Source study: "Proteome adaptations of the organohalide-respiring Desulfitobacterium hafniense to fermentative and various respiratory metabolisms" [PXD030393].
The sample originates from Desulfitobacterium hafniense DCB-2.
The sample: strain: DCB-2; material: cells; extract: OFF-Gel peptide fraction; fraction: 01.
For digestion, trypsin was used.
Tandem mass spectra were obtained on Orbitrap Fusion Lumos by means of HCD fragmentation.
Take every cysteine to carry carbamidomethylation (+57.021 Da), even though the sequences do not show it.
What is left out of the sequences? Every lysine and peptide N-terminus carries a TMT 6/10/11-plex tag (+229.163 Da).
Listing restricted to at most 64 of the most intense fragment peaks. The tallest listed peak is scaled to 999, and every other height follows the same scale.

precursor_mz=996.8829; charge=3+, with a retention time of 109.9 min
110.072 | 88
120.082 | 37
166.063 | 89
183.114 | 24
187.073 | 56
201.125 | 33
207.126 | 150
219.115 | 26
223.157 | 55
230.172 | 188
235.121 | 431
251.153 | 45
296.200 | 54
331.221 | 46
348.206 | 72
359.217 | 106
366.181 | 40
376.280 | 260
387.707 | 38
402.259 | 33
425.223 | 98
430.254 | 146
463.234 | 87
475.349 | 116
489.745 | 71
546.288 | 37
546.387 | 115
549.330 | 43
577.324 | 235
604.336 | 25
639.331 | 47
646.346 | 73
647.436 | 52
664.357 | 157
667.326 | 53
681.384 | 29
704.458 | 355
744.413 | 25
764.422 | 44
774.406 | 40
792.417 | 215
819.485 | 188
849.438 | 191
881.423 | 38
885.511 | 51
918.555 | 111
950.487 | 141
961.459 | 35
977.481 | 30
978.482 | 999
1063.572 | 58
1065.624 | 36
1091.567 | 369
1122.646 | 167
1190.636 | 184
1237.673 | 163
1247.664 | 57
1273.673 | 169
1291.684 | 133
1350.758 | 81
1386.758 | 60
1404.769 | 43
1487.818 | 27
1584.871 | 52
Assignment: EAFSQGEIVTLPHIDGFVDGTAVK
P(correct): 99%
PTMs: only the fixed ones
Chemical formula: C130[13C]8H216N30[15N]2O41
Precursor mass error: +8.7 ppm
Backbone bonds with an ion: 23 of 23
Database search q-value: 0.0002
Protein match: L-threonine dehydratase (ilvA, B8FYH6)
Protein positions: 217-240
Stretches of unproven order: none
Fragment ions:
mz,ion
978.482,b7
235.121,internal PH
1091.567,b8
704.458,y5
376.280,y1
577.324,b3
792.417,b5
849.438,b6
230.172,intact tag
819.485,y6
1190.636,b9
1273.673,b10-H2O
1122.646,y9
1237.673,y10
664.357,b4
207.126,internal PH-CO
430.254,b2
950.487,a7
1291.684,b10
475.349,y2
546.387,y3
918.555,y7
359.217,b1
110.072,Imm-H
463.234,internal PHID
1350.758,y11
646.346,b4-H2O
348.206,internal LPH
1386.758,b11-H2O
1063.572,a8
187.073,internal GE
223.157,internal HI-CO
667.326,internal PHIDGF
647.436,y4
1584.871,y13
331.221,a1
251.153,internal HI
764.422,a5
549.330,a3
1404.769,b11
774.406,b5-H2O
366.181,internal HID
120.082,Imm-F
1065.624,y8
961.459,b7-NH3
402.259,a2
201.125,internal VT
1487.818,y12
219.115,internal AF
744.413,y12++
183.114,internal VT-H2O